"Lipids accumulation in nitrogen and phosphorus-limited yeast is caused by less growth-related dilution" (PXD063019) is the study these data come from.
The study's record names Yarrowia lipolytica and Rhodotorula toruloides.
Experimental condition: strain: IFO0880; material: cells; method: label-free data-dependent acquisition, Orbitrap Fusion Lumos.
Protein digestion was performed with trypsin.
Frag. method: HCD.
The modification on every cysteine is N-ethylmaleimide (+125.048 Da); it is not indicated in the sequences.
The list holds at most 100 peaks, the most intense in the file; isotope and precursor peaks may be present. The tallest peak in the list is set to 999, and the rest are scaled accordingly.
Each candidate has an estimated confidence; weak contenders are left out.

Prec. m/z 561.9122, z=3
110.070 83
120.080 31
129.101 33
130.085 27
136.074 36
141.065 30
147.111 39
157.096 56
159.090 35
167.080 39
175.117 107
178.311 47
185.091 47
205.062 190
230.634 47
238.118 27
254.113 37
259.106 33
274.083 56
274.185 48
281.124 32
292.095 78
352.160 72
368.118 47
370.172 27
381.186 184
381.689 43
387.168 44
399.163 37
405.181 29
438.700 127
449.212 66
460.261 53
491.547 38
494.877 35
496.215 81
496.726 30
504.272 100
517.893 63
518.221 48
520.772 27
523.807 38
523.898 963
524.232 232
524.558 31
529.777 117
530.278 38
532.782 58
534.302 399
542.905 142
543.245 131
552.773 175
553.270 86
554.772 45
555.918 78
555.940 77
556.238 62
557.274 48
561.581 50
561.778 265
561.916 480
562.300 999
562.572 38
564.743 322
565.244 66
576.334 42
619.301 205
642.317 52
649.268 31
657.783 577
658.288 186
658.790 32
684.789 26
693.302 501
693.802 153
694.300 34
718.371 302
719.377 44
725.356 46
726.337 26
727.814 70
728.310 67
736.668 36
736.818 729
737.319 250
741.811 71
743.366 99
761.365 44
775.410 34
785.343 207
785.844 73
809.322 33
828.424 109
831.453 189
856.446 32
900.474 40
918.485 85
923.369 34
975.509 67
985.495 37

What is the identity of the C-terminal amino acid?
Arginine (R)

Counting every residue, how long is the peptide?
14 residues.

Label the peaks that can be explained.
y1: 175.117
y3: 460.261
y3²⁺: 230.634
y5: 761.365
y5²⁺: 381.186
y6²⁺: 438.700
y7²⁺: 496.215
y8²⁺: 564.743
y9²⁺: 657.783
y11²⁺: 736.818
y11³⁺: 491.547
y12²⁺: 785.343
y12³⁺: 523.898
y13³⁺: 542.905
b5: 370.172
b7: 693.302
b9: 923.369
y4-H2O: 557.274
y9-NH3²⁺: 649.268
y10-NH3²⁺: 684.789
y11-H2O²⁺: 727.814
b4-H2O: 281.124
b5-H2O: 352.160
precursor-NH3³⁺: 556.238
precursor³⁺: 561.916
int. PS-CO: 157.096
int. PS-H2O: 167.080
int. PS: 185.091
int. HDD: 368.118
immonium H: 110.070
immonium W: 159.090
y5²⁺ 13C: 381.689
y12³⁺ 13C: 524.232
y8²⁺ 13C: 565.244
y9²⁺ 13C: 658.288
y9²⁺ 13C2: 658.790
b7 13C: 694.300
y11-H2O²⁺ 13C: 728.310
y11²⁺ 13C: 737.319
y12²⁺ 13C: 785.844

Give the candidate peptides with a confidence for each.
GGPSAWHDDWDRER
Reliability: secure, 99%
Lower-ranked matches: none found